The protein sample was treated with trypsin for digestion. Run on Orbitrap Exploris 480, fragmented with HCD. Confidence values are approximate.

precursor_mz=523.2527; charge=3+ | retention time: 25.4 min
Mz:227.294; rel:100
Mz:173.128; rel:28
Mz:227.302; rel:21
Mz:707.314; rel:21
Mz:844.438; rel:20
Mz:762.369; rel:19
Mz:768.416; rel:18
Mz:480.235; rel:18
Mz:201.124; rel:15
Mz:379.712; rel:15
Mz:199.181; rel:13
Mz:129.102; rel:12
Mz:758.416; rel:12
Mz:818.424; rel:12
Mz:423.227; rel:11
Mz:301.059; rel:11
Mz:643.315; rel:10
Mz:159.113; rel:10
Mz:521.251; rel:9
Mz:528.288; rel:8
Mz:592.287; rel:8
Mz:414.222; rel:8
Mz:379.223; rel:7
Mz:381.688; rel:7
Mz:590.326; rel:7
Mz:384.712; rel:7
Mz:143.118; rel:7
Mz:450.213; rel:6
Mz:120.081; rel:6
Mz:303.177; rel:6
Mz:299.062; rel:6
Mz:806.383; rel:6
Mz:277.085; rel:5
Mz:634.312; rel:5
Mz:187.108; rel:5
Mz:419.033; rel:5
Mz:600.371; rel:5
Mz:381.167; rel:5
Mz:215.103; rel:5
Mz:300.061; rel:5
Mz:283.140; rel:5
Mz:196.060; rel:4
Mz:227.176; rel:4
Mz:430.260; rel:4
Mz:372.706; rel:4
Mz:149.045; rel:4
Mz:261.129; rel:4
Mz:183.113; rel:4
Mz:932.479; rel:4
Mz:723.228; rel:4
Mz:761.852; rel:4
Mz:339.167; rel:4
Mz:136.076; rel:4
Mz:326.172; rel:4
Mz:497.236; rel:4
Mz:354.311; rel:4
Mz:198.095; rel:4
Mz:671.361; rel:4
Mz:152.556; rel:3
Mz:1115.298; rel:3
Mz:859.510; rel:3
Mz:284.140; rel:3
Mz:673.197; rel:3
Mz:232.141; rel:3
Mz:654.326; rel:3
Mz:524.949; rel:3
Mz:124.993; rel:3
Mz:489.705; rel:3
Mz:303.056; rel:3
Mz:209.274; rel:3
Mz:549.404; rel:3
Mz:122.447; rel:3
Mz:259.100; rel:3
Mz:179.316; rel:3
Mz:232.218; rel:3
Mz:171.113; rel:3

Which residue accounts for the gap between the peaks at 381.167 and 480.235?
The separation is 99.068, consistent with valine (V) at residue mass 99.068.

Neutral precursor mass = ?
Result 1566.736 Da; calc: (m/z − 1.00728) × 3.

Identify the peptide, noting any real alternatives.
WHGVPGQVDAAM[Oxidation]AGR
How sure: confident, 99%

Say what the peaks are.
m/z 707.314: y7
m/z 762.369: b7
m/z 480.235: b4
m/z 643.315: y7-CH4SO
m/z 521.251: y5
m/z 528.288: y6-CH4SO
m/z 592.287: y6
m/z 381.688: b7++
m/z 450.213: y4
m/z 303.177: y3
m/z 806.383: y8
m/z 634.312: b6
m/z 381.167: b3
m/z 261.129: y5++
m/z 232.141: y2

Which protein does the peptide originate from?
Vitronectin (VTN, P04004), residues 339 to 353.